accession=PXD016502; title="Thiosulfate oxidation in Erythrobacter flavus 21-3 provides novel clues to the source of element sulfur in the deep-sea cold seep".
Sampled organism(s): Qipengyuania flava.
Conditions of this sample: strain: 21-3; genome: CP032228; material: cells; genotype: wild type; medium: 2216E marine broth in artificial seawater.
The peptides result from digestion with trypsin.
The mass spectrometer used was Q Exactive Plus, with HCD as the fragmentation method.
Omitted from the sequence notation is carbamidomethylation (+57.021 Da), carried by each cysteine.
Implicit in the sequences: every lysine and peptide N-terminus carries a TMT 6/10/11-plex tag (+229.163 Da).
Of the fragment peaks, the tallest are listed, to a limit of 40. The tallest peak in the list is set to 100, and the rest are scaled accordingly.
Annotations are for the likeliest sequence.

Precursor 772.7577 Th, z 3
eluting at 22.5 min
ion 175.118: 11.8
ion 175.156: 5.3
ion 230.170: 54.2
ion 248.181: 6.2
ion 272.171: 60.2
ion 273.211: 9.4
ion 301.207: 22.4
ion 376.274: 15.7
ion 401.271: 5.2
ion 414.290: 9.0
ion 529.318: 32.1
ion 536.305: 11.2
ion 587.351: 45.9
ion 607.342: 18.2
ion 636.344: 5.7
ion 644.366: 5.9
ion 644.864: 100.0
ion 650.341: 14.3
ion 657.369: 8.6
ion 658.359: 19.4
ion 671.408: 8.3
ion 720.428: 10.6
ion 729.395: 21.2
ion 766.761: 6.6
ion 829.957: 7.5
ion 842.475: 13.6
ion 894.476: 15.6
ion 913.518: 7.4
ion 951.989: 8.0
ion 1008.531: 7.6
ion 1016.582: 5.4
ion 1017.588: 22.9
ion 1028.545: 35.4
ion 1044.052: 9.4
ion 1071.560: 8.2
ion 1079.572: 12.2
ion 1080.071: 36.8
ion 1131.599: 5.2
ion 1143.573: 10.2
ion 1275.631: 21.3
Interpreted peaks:
y1 +K 376.274
y2 +C 536.305
y3 +A 607.342
y4 +I 720.428
y7 +PSL 1017.588
y8++ +R 587.351
y9++ +D 644.864
y13++ 829.957
y14++ +E 894.476
y15++ +D 951.989
y16++ +I 1008.531
b1 +A 301.207
b2 +I 414.290
b3 +D 529.318
b4 +E 658.359
b5 +A 729.395
b6 +I 842.475
b7 +A 913.518
b8 +D 1028.545
b9 +D 1143.573
b10++ +R 650.341
y9-NH3++ 636.344
a1 273.211
intact tag 230.170
Best match: AIDEAIADDRPSLIACK, 99%
Modifications: only the fixed ones
Calculated mass: 2315.2561 Da
Intensity explained: 71%
Bond coverage: 14 of 16
Precursor neutral mass: 2315.251 Da